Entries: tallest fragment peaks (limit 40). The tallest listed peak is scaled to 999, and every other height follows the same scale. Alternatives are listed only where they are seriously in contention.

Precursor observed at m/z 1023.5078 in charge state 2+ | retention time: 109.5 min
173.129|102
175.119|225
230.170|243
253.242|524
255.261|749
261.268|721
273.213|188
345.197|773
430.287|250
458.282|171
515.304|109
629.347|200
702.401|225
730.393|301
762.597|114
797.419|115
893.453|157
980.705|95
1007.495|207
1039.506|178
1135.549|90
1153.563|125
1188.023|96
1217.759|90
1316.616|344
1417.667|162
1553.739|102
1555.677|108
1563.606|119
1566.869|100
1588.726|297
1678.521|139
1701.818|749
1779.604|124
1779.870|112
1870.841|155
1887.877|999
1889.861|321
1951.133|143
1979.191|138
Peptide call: [TMT6plex]-DIGNTYNQNSFTSTVR [0.99]
Calculated monoisotopic mass: 2045.0017 Da | Error: -0.3 ppm | Bond coverage: 10 of 15 | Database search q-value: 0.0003 | Protein match: IF rod domain-containing protein (MGAL_10B045472, A0A8B6FYZ0) | Taxon: Mytilus galloprovincialis | Observed mass: 2045.001 Da
Peak annotations:
173.129|102 "none"
175.119|225 "y_1"
230.170|243 "cleaved tag"
253.242|524 "none"
255.261|749 "none"
261.268|721 "none"
273.213|188 "none"
345.197|773 "b_1"
430.287|250 "a_2"
458.282|171 "b_2"
515.304|109 "b_3"
629.347|200 "b_4"
702.401|225 "a_5"
730.393|301 "b_5"
762.597|114 "none"
797.419|115 "y_7"
893.453|157 "b_6"
980.705|95 "none"
1007.495|207 "b_7"
1039.506|178 "y_9"
1135.549|90 "b_8"
1153.563|125 "y_10"
1188.023|96 "none"
1217.759|90 "none"
1316.616|344 "y_11"
1417.667|162 "y_12"
1553.739|102 "none"
1555.677|108 "none"
1563.606|119 "none"
1566.869|100 "none"
1588.726|297 "y_14"
1678.521|139 "none"
1701.818|749 "y_15"
1779.604|124 "none"
1779.870|112 "none"
1870.841|155 "none"
1887.877|999 "none"
1889.861|321 "none"
1951.133|143 "none"
1979.191|138 "none"

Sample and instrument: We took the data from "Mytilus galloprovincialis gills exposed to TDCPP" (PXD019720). Organism: Mytilus galloprovincialis. Conditions of this sample: run type: fraction series; material: gills; mixed conditions: control, solvent control (acetone) and TDCPP 10 µg/L at 7 and 28 days; extract: high pH reversed-phase peptide fraction; fraction: fraction 4. The peptides result from digestion with trypsin. The spectra were recorded on LTQ Orbitrap Elite.